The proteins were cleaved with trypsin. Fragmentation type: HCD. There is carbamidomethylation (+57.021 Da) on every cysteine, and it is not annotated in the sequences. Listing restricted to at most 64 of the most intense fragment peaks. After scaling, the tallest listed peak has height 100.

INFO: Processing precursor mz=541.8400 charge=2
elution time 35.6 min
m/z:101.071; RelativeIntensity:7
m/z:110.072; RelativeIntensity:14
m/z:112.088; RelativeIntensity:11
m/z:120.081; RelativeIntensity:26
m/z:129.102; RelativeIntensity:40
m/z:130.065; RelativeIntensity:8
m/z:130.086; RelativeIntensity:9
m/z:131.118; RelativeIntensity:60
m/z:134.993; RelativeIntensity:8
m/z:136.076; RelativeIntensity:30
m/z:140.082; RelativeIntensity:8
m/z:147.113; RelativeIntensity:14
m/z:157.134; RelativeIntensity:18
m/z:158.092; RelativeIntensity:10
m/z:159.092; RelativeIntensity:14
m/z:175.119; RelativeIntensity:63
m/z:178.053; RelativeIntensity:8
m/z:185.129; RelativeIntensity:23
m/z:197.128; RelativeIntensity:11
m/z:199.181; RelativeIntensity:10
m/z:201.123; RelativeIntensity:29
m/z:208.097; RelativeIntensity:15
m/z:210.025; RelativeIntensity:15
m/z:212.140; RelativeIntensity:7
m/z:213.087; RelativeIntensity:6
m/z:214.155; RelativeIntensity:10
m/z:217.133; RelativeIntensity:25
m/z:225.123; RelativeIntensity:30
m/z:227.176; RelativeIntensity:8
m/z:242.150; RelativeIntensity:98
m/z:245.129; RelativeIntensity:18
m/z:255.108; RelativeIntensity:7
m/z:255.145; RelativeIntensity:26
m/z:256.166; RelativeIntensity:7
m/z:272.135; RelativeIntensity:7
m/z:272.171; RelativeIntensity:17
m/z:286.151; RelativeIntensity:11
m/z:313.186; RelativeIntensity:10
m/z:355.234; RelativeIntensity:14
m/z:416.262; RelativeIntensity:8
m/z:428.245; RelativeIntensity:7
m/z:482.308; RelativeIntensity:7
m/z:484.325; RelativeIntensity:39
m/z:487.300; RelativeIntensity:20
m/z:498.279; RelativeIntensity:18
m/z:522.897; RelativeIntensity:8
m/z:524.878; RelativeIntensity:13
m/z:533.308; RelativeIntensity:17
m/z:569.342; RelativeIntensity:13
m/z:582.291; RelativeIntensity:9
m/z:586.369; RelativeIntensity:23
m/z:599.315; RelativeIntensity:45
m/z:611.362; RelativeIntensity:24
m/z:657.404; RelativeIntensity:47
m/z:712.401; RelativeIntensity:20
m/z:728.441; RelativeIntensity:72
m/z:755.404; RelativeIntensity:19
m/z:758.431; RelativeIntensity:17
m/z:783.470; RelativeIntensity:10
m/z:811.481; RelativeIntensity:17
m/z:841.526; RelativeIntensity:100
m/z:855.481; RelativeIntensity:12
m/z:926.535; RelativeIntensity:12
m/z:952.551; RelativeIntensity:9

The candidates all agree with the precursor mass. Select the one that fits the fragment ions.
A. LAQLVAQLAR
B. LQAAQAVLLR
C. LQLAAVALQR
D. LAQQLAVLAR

Final answer: C, LQLAAVALQR. Matched b and y ion counts: 5 for A, 4 for B, 9 for C and 3 for D.

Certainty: high
Explained peaks:
- y8, 841.526
- b2, 242.150
- y7, 728.441
- y1, 175.119
- y6, 657.404
- b2-NH3, 225.123
- y5, 586.369
- y4, 487.300
- b3, 355.234
- y5-NH3, 569.342
- imm(R-NH3), 112.088
- y2-NH3, 286.151
- y1-NH3, 158.092
- QLA internal, 313.186
- a2, 214.155
- y9-NH3, 952.551
- y3, 416.262
- imm(Q), 101.071
- LAA internal, 256.166
Likely interfering peptide: DLPFIVSHR [z=2] - y4 498.279, y5 611.362, y6 758.431, y7 855.481